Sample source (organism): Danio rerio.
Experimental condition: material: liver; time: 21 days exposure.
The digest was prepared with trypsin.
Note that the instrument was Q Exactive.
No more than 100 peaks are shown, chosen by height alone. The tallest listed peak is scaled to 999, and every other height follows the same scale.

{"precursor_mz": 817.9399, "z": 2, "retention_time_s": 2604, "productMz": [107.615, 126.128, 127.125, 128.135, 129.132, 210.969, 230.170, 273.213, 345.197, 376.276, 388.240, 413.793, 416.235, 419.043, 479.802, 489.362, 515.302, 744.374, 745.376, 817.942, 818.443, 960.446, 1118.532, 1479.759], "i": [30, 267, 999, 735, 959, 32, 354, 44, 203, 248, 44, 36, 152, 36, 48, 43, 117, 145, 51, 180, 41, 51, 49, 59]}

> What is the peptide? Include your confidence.
[+229.1629]-DAVNDESWLK[+229.1629]
Confidence in the match: 0.99

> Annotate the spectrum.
[(127.13, "reporter"), (129.13, "reporter"), (128.14, "reporter"), (230.17, "intact tag"), (126.13, "reporter"), (376.28, "y1"), (345.20, "b1"), (817.94, "prec^2"), (416.24, "b2"), (744.37, "b5"), (515.30, "b3"), (960.45, "b7"), (745.38, "b5+i"), (388.24, "a2"), (489.36, "y2"), (818.44, "prec^2+i")]

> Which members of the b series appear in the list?
b1, b2, b3, b5 and b7.